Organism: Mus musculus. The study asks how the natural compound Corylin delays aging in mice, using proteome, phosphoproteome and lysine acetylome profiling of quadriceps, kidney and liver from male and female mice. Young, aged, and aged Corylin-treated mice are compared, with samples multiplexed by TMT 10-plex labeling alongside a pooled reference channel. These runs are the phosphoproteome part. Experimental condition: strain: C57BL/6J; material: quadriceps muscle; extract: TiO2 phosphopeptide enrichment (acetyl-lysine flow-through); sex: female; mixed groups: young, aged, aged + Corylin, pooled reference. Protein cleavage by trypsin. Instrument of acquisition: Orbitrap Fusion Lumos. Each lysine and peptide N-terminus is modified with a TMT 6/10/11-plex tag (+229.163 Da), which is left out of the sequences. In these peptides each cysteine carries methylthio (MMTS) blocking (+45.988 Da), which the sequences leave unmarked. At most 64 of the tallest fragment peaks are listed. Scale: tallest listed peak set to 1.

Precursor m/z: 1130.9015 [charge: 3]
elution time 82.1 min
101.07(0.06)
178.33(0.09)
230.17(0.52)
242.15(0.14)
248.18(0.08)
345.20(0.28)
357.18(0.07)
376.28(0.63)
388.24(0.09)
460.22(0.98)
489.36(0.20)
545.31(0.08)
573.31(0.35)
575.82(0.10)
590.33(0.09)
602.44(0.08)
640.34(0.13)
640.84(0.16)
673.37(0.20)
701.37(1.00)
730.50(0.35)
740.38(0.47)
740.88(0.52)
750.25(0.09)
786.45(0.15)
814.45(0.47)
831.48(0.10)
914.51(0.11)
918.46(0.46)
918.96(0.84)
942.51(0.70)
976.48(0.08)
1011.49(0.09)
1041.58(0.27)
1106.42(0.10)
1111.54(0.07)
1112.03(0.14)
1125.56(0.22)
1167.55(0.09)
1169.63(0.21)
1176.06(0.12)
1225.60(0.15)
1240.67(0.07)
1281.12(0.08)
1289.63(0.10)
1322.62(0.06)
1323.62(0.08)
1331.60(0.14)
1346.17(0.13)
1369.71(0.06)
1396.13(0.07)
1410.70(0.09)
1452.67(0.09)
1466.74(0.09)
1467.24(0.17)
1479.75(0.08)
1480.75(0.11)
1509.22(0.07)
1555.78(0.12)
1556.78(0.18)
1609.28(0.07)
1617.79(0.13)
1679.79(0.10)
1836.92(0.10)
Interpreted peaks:
376.28 → y1
489.36 → y2
602.44 → y3
730.50 → y4
575.82 → y7++
640.34 → y8++
1479.75 → y10
740.38 → y10++
918.46 → y14++
1011.49 → y16++
1111.54 → y18++
345.20 → b1
460.22 → b2
573.31 → b3
701.37 → b4
814.45 → b5
942.51 → b6
1041.58 → b7
1169.63 → b8
1240.67 → b9
1369.71 → b10
1555.78 → b12
545.31 → a3
673.37 → a4
786.45 → a5
914.51 → a6
242.15 → int(LQ)
357.18 → int(DLQ)
101.07 → Q immonium
230.17 → cleaved tag
640.84 → y8++ 13C
740.88 → y10++ 13C
918.96 → y14++ 13C
1112.03 → y18++ 13C
1480.75 → y10 13C
1556.78 → b12 13C
Proposed sequence: N[+0.9840]DLQLQVQAEADGLADAEERCDQLIK
Assignment confidence: 0.99
Modified residues: deamidation on N1; Monoisotopic mass: 3389.6849 Da; Matched intensity: 78%; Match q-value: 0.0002; Protein: Myosin-4 (Myh4, Q5SX39); Protein positions: 889-914; Taxon: Mus musculus; Precursor neutral mass: 3389.683 Da; Order taken from the database: A11-D12, G13-D16, A17-E18, R20-D22